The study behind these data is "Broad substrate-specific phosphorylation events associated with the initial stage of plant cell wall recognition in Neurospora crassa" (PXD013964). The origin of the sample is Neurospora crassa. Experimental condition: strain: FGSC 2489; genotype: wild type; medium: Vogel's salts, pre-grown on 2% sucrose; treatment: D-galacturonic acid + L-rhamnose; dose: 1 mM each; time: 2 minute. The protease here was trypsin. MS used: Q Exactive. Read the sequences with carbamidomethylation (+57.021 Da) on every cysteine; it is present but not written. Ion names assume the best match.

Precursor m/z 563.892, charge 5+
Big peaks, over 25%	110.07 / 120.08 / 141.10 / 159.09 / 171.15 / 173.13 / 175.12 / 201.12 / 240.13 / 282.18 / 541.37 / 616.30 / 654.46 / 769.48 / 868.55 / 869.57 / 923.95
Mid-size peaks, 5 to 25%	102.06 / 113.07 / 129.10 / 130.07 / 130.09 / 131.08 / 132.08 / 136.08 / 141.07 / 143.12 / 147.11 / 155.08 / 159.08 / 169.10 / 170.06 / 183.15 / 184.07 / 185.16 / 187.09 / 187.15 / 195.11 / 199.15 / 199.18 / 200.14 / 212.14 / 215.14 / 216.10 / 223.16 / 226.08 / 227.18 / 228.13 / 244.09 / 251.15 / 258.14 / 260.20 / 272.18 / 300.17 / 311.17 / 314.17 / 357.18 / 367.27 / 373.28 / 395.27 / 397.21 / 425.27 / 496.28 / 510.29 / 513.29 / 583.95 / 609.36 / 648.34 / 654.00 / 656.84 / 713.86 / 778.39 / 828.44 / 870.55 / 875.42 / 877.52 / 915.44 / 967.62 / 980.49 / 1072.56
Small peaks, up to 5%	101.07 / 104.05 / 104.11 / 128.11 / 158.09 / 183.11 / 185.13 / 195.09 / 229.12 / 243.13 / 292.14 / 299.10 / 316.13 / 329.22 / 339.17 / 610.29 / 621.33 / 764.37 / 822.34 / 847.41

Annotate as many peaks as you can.
y1 at 175.12; y3 at 425.27; y6 3+ at 258.14; y8 2+ at 513.29; y10 2+ at 621.33; y11 2+ at 656.84; y12 2+ at 713.86; y13 2+ at 778.39; y15 2+ at 875.42; y15 3+ at 583.95; y16 2+ at 923.95; y16 3+ at 616.30; y17 2+ at 980.49; y17 3+ at 654.00; b2 at 201.12; y1-NH3 at 158.09; y16-NH3 2+ at 915.44; b2-H2O at 183.11; a2 at 173.13; internal-PGH at 292.14; internal-ENI-H2O at 339.17; internal-ENI at 357.18; Imm-E at 102.06; Imm-H at 110.07; Imm-F at 120.08; Imm-W at 159.09

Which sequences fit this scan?
SILWENILPGHENATDRPAFEIHR
Reliability: 99%

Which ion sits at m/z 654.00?
The peak at m/z 654.00 is the ion y17 3+, which here means the last 17 residues (LPGHENATDRPAFEIHR), charge 3+.

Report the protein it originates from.
COBW domain-containing protein 1 (NCU11371, A7UX46), residues 292 to 315.

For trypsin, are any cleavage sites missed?
Zero.